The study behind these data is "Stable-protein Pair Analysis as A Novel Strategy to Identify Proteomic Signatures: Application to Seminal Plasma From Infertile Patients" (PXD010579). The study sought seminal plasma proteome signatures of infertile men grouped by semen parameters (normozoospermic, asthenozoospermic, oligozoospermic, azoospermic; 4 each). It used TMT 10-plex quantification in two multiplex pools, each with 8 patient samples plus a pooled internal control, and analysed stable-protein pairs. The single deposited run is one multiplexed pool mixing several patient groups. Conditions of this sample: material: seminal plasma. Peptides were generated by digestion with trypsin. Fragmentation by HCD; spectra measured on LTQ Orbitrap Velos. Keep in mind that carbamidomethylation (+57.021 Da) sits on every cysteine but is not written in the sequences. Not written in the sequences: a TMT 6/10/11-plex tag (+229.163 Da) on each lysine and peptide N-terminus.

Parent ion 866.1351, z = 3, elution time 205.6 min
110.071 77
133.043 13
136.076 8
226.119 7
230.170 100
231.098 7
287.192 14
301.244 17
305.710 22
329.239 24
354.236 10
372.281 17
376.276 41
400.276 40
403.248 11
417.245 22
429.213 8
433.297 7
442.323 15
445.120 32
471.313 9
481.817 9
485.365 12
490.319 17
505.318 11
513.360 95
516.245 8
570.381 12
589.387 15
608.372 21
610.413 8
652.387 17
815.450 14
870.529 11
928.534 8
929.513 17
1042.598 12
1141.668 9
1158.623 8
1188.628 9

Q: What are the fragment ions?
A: 376.276: y1 +K, 505.318: y2 +E, 652.387: y3 +F, 815.450: y4 +Y, 928.534: y5 +L, 1158.623: y7 +TE, 287.192: b1 +G, 400.276: b2 +L, 513.360: b3 +L, 610.413: b4 +P, 870.529: b6 +PY, 1188.628: b9 +ASC, 372.281: a2, 485.365: a3, 231.098: internal-TE, 429.213: internal-PPYA, 516.245: internal-PPYAS, 110.071: immonium H, 133.043: immonium C(cam), 136.076: immonium Y, 230.170: cleaved tag

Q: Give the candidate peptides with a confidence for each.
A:
- GLLPPYASCHLTELYFEK	99%

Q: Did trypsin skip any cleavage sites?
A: It has none.